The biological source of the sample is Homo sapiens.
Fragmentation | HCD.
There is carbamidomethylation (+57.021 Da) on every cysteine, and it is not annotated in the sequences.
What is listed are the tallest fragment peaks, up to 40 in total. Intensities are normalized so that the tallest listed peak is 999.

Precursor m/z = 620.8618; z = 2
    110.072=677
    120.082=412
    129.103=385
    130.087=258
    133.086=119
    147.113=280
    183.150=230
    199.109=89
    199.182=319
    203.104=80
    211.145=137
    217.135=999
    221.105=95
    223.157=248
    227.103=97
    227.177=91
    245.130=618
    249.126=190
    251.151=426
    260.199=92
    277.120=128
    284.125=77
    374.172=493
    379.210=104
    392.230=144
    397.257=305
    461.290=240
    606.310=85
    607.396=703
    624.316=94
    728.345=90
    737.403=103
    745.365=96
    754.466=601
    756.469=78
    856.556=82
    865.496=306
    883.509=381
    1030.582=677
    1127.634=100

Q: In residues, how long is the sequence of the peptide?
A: 10 amino acid residues.

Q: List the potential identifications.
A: IPFEFPLHLK
Assignment confidence: secure

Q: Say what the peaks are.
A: 110.072 is Imm-H, 120.082 is Imm-F, 129.103 is y1-H2O+, 130.087 is y1-NH3+, 147.113 is y1+, 183.150 is a2+, 211.145 is b2+, 217.135 is internal PF-CO, 223.157 is internal LH-CO, 245.130 is internal PF, 249.126 is internal FE-CO, 251.151 is internal LH, 260.199 is y2+, 277.120 is internal FE, 374.172 is internal PFE, 397.257 is y3+, 461.290 is internal PLHL, 607.396 is y5+, 754.466 is y6+, 865.496 is y7-H2O+, 883.509 is y7+, 1030.582 is y8+, 1127.634 is y9+

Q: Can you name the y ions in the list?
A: y1, y2, y3, y5, y6, y7, y8 and y9.

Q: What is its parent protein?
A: Vacuolar protein sorting-associated protein 26C (VPS26C, O14972), residues 91 to 100.

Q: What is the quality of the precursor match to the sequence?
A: Taking 620.8581 as the calculated m/z, the error equals +6.0 ppm.